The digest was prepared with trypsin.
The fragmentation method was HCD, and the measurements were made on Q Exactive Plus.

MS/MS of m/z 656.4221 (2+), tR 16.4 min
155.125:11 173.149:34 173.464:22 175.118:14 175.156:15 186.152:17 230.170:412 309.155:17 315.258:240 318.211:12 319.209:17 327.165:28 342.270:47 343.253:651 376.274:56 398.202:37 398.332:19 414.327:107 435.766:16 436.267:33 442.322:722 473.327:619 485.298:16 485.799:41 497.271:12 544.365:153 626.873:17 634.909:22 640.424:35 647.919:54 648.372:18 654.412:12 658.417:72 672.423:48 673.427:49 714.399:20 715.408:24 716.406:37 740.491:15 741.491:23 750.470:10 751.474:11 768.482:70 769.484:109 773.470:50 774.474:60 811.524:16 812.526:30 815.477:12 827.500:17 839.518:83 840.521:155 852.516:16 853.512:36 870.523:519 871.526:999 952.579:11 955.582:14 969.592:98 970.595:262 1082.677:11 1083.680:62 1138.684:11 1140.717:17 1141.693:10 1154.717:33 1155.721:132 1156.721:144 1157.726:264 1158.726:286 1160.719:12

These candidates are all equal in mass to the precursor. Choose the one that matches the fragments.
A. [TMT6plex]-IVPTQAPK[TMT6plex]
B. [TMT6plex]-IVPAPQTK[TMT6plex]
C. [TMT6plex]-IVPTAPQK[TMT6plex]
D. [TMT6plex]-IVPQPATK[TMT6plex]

Answer: A
The b and y ions that match come to 14 for A, 8 for B, 10 for C and 8 for D.

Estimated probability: 0.99
Peaks accounted for:
376.274 y1
473.327 y2
544.365 y3
672.423 y4
773.470 y5
870.523 y6
435.766 y6++
969.592 y7
485.298 y7++
343.253 b1
442.322 b2
640.424 b4
768.482 b5
839.518 b6
654.412 y4-H2O
852.516 y6-H2O
750.470 b5-H2O
315.258 a1
414.327 a2
811.524 a6
309.155 int. PTQ-H2O
327.165 int. PTQ
398.202 int. PTQA
230.170 cleaved tag